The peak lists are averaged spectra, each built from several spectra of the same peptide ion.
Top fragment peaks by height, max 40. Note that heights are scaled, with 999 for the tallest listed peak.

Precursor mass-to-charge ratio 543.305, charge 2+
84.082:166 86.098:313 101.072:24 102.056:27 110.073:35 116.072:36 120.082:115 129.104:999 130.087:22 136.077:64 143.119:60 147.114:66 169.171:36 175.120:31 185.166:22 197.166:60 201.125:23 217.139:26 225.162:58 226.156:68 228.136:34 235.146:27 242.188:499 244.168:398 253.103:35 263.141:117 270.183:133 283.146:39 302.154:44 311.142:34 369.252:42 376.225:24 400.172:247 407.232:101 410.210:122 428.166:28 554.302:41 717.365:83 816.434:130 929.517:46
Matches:
1. (+57.02)-VLVYFYPK | 0.99
Mods: carbamidomethylation on the N-terminus | Elemental formula: C56H80N10O12 | Calculated monoisotopic mass: 1084.5957 Da | Intensity explained: 82% | Bond coverage: 7 of 7
Interpreted peaks:
| m/z | ion |
|---|---|
| 84.082 | imm(K-NH3) |
| 86.098 | imm(L/I) |
| 120.082 | imm(F) |
| 129.104 | a1 |
| 130.087 | y1-NH3 |
| 136.077 | imm(Y) |
| 147.114 | y1 |
| 226.156 | y2-H2O |
| 235.146 | internal VY-CO |
| 242.188 | a2 |
| 244.168 | y2 |
| 263.141 | internal VY |
| 270.183 | b2 |
| 283.146 | internal YF-CO |
| 311.142 | internal YF |
| 369.252 | b3 |
| 376.225 | internal LVY |
| 407.232 | y3 |
| 410.210 | internal VYF |
| 554.302 | y4 |
| 717.365 | y5 |
| 816.434 | y6 |
| 929.517 | y7 |

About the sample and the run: The analysed material came from Escherichia coli. Fragmentation technique: HCD.